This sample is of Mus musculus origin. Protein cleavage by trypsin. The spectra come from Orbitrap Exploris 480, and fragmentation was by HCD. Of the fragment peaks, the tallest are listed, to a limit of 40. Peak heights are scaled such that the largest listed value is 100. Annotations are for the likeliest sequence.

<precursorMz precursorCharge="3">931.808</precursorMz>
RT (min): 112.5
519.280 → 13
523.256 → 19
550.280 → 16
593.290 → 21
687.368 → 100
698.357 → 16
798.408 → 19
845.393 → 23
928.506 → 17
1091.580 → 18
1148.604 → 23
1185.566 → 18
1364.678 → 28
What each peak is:
519.280 y5
687.368 y7
928.506 y9
1091.580 y10
1148.604 y11
1364.678 y13
698.357 b6
845.393 b7
523.256 b9^2
798.408 y8-NH3
1185.566 b11-H2O
593.290 b11-H2O^2
Putative IDs:
1) NRQEGLM(ox)ISASLLSEGYLQPAGDLSK, probable, 90%
Mods: oxidation on M7
Calculated mass: 2792.4015 Da
Explained intensity: 95%
Cleavages seen: 9 of 25
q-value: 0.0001
From protein: Pleckstrin (Plek, Q9JHK5)
Residues: 173-198
Species: Mus musculus
Observed mass: 2792.402 Da
Stretches of unproven order: N1-L6, I8-S9, A10-L13, S14-E15, L18-Q19, P20-A21, G22-K26